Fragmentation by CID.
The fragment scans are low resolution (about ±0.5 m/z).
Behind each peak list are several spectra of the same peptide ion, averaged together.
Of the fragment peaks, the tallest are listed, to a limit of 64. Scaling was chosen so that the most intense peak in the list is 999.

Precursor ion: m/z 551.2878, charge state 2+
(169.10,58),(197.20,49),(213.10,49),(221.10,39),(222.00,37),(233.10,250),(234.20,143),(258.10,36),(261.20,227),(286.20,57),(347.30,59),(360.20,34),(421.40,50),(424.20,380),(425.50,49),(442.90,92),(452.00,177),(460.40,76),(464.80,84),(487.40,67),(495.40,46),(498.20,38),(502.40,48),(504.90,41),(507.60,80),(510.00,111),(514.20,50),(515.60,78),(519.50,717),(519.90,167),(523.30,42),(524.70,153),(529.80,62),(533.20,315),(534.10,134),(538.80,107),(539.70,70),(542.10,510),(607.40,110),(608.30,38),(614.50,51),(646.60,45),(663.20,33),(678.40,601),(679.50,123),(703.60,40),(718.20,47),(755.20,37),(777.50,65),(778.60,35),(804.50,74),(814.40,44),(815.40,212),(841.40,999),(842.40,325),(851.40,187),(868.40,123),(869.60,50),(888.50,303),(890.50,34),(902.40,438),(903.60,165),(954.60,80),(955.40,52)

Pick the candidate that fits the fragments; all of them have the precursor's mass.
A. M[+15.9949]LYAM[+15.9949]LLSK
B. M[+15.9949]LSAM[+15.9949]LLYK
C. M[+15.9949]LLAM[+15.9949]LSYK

Choose A, M[+15.9949]LYAM[+15.9949]LLSK. Matched ions (b and y): 13 for A, 6 for B and 6 for C.

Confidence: very high, 99%
Labelled peaks: y2 = 234.20 | y3 = 347.30 | y4 = 460.40 | y5 = 607.40 | y6 = 678.40 | y7 = 841.40 | y8 = 954.60 | b2 = 261.20 | b3 = 424.20 | b7 = 868.40 | a2 = 233.10 | precursor-H2O^2 = 542.10 | y5 13C = 608.30 | y6 13C = 679.50 | y7 13C = 842.40 | b7 13C = 869.60